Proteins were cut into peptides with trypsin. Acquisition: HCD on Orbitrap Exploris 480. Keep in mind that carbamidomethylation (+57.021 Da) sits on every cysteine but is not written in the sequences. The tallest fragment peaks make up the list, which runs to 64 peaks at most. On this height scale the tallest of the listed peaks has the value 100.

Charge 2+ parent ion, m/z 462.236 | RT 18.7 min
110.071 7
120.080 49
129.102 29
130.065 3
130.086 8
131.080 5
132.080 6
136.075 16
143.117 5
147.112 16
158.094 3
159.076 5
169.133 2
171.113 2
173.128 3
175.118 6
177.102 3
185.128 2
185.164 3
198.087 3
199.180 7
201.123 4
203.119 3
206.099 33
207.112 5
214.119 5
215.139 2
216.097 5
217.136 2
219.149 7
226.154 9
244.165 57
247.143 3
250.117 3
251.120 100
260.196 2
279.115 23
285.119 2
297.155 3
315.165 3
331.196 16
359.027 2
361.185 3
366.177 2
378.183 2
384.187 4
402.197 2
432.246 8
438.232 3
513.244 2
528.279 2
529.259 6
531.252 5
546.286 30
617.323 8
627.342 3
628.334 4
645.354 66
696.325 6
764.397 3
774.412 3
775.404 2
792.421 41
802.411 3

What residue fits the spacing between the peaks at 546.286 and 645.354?
The gap equals 99.068 and corresponds to valine (V), which has a residue mass of 99.068.

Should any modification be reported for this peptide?
Negative.

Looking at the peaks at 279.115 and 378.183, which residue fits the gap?
Difference 99.068, in line with valine (V) (residue mass 99.068).

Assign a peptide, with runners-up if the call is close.
MFVNTSPK
Estimated confidence: 99%

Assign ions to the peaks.
251.120 is a2 | 645.354 is y6 | 244.165 is y2 | 120.080 is imm F | 792.421 is y7 | 546.286 is y5 | 129.102 is y1-H2O | 279.115 is b2 | 331.196 is y3 | 147.112 is y1 | 226.154 is y2-H2O | 432.246 is y4 | 130.086 is y1-NH3 | 219.149 is internal FV-CO | 529.259 is y5-NH3 | 214.119 is internal VN | 216.097 is internal NT | 297.155 is internal VNT-H2O | 198.087 is internal NT-H2O | 247.143 is internal FV | 315.165 is internal VNT | 361.185 is internal FVN | 774.412 is y7-H2O | 627.342 is y6-H2O | 378.183 is b3 | 528.279 is y5-H2O | 402.197 is internal VNTS